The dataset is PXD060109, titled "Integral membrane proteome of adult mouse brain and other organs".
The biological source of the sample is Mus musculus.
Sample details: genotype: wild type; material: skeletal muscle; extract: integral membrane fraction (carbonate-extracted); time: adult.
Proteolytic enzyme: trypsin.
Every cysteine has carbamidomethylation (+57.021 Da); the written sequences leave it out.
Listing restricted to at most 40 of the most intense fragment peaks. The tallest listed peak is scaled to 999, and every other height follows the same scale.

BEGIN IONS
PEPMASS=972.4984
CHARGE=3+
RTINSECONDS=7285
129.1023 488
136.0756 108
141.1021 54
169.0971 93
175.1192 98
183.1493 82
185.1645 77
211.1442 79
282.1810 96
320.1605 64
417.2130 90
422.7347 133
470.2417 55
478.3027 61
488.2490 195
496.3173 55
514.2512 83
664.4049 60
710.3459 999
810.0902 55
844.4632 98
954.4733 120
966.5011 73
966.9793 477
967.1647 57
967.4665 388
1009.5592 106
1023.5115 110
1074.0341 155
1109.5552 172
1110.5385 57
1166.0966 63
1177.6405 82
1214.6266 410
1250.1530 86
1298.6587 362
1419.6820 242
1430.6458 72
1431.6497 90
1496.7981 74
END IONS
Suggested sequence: [+27.9949]-YKPAPLATLPSTLDPAEYDVSPETRR (0.35)
Neutral mass: 2914.473 Da
Marked peaks: {"y1+": 175.12, "y7+": 844.46, "y7++": 422.73, "y12+": 1419.68, "y12++": 710.35, "y17++": 966.98, "y18++": 1023.51, "y19++": 1074.03, "y20++": 1109.56, "y21++": 1166.10, "y22++": 1214.63, "y23++": 1250.15, "y24++": 1298.66, "b2+": 320.16, "b3+": 417.21, "b4+": 488.25, "b14+": 1496.80, "b4-H2O+": 470.24, "precursor-H2O+++": 966.50, "int PA-CO": 141.10, "int PA": 169.10, "int PL-CO": 183.15, "int PL": 211.14, "int APL": 282.18, "int PSTLD": 514.25, "immonium Y": 136.08}